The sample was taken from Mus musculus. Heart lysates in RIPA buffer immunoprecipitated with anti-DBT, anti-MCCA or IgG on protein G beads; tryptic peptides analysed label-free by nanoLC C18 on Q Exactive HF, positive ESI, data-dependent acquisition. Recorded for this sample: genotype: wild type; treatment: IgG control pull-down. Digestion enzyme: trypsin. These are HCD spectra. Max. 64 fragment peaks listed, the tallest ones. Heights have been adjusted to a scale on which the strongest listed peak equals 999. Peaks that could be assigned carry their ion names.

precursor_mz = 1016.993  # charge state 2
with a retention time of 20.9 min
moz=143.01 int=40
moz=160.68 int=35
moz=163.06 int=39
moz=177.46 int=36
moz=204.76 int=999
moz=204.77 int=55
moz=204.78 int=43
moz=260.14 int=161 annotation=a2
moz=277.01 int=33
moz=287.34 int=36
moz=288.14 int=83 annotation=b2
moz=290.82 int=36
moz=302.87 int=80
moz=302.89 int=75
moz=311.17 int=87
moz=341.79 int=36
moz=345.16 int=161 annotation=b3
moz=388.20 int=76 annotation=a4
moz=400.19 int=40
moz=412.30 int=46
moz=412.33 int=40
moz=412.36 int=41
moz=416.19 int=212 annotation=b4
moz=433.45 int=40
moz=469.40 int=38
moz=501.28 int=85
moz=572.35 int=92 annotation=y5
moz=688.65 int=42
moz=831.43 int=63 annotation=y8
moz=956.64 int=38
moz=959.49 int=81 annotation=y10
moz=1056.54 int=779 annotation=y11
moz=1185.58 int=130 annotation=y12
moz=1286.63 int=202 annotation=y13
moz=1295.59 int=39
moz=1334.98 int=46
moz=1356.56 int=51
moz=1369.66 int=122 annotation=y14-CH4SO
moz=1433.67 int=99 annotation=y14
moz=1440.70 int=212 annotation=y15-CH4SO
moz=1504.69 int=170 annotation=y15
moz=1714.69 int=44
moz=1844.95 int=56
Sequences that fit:
- C[Propionamide]IGAIAM[Oxidation]TEPGAGSDLQGVR (fair)
Precursor neutral mass: 2031.971 Da